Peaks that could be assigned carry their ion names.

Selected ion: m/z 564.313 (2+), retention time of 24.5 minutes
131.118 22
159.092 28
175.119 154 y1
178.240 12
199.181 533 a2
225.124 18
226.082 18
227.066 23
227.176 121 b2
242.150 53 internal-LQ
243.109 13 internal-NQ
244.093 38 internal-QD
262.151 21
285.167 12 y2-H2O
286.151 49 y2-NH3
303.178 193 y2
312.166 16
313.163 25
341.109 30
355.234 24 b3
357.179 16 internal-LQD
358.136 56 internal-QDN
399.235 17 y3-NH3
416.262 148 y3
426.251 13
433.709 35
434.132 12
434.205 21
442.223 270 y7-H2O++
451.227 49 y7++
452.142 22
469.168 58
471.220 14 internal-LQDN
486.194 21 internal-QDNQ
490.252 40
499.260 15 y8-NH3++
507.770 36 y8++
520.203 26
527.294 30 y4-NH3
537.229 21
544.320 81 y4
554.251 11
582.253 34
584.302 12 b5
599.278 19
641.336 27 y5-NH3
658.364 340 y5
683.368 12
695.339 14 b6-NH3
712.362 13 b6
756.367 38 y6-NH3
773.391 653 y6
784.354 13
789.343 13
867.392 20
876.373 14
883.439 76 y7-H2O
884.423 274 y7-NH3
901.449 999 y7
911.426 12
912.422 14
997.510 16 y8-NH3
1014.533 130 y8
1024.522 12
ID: LLQDNQIQR [firm]
Modifications: none
Matched intensity: 88%
Bonds covered: 8 of 8
Source protein: 4Fe-4S ferredoxin, iron-sulfur binding protein (Moth_0814, Q2RKA8)
Taxon: Moorella thermoacetica
Measured neutral mass: 1126.611 Da
Residues the ladder does not order: none

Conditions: The sample material stems from Moorella thermoacetica ATCC 39073. The proteins underwent trypsin digestion. Mass spectrometer: Orbitrap Fusion Lumos. Fragmentation method: HCD.